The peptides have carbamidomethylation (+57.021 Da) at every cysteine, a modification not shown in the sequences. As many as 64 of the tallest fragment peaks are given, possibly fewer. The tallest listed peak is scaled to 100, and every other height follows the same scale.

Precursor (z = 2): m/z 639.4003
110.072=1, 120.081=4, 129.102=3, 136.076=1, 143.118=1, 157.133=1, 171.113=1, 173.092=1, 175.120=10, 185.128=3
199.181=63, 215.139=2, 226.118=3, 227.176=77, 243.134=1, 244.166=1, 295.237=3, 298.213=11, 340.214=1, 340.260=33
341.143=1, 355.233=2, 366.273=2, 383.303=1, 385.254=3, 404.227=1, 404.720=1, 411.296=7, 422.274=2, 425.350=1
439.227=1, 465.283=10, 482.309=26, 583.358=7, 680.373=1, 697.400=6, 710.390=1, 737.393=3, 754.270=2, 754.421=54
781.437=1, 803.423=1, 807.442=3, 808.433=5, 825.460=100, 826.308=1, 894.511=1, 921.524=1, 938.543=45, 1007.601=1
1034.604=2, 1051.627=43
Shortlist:
1. LILIAGNTPPLR: near certain, 99%
Modifications: none | Formula: C59H104N16O15 | Theoretical neutral mass: 1276.7867 Da | Mass error: -0.5 ppm | Matched intensity: 93% | Bonds covered: 9 of 11 | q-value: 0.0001 | Measured neutral mass: 1276.786 Da | Order taken from the database: P10-L11
What each peak is: 825.46 y8+, 227.18 b2+, 199.18 a2+, 754.42 y7+, 938.54 y9+, 1051.63 y10+, 340.26 b3+, 482.31 y4+, 298.21 int LIA, 465.28 y4-NH3+, 175.12 y1+, 583.36 y5+, 411.30 int ILIA, 697.40 y6+, 808.43 y8-NH3+, 737.39 y7-NH3+, 385.25 y3+, 807.44 y8-H2O+, 185.13 int IA, 1034.60 y10-NH3+, 355.23 int LIAG, 157.13 int IA-CO, 404.23 y8-H2O++, 680.37 y6-NH3+, 404.72 y8-NH3++, 921.52 y9-NH3+

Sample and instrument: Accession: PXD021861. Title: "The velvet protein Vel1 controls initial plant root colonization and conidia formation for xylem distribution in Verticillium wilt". Sampled organism(s): Verticillium dahliae JR2. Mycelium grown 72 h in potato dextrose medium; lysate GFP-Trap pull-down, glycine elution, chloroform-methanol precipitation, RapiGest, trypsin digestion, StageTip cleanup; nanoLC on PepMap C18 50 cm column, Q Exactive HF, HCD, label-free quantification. Recorded for this sample: strain: JR2; material: mycelium; medium: potato dextrose medium; time: 72 h growth; extract: GFP-Trap affinity pull-down. Digestion protease: trypsin. Spectrometer: Q Exactive HF. Peaks come from MaxQuant's processed lists, in which most multiply charged fragments are given as 1+.